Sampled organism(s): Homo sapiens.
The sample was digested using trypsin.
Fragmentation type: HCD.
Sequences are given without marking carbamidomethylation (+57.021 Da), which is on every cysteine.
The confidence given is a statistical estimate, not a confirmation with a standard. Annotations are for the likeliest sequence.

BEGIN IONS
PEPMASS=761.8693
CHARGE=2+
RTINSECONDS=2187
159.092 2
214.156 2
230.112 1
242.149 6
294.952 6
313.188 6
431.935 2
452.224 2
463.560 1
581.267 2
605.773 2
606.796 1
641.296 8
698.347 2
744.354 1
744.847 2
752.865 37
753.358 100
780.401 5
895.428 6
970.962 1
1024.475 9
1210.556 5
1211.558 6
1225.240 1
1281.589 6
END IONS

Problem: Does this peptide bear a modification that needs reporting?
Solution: Negative.

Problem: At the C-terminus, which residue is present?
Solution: R = arginine.

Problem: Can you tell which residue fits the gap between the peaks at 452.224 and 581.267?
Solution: With a residue mass of 129.043, glutamate (E) matches the gap of 129.043.

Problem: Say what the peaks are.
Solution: [(452.22, "y3"), (581.27, "y4"), (780.40, "y6"), (895.43, "y7"), (1024.48, "y8"), (1210.56, "y9"), (605.77, "y9²⁺"), (1281.59, "y10"), (641.30, "y10²⁺"), (242.15, "b2"), (313.19, "b3"), (214.16, "a2"), (752.87, "precursor-H2O²⁺"), (753.36, "precursor-NH3²⁺"), (159.09, "W immonium"), (1211.56, "y9 iso1")]

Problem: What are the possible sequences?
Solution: QLAWEDAKENYR
Assignment confidence: near certain

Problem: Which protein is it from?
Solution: La-related protein 1B (LARP1B, Q659C4), residues 759 to 770.

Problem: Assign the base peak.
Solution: m/z 753.358 corresponds to precursor-NH3²⁺, i.e. the whole peptide after loss of ammonia.

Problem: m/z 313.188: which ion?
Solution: It is b3 at m/z 313.188: the first 3 residues (QLA), charge 1+.